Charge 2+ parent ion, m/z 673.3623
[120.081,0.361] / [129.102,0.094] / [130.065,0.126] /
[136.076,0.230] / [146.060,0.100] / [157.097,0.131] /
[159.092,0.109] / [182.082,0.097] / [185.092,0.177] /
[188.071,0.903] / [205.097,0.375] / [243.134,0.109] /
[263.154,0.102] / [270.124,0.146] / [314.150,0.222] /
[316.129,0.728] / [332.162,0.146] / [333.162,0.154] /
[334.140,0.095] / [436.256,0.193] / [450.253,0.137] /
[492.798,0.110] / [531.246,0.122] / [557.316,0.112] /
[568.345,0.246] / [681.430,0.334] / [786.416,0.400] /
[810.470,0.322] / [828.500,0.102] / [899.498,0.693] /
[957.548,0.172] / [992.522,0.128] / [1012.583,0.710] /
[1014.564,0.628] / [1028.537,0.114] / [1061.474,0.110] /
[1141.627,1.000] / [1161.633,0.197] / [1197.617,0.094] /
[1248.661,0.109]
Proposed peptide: PSFPKTQILEW, 0.99
Modifications: none | Error: +1.7 ppm | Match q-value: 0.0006 | Protein match: Endoglin (ENG, P17813) | Taxon: Homo sapiens | Residues the ladder does not order: P4-Q7
Peak identities: 205.097: y1, 334.140: y2, 1014.564: y8, 1161.633: y9, 1248.661: y10, 185.092: b2, 332.162: b3, 786.416: b7, 899.498: b8, 450.253: b8(2+), 1012.583: b9, 1141.627: b10, 316.129: y2-H2O, 314.150: b3-H2O, 157.097: a2, 243.134: LE internal, 568.345: PKTQI internal, 681.430: PKTQIL internal, 120.081: Imm-F, 159.092: Imm-W

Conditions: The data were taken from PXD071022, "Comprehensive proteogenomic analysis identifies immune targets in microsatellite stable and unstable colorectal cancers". The sample is from Homo sapiens. No protease step here; the peptides were measured undigested. Instrument used: Orbitrap Ascend.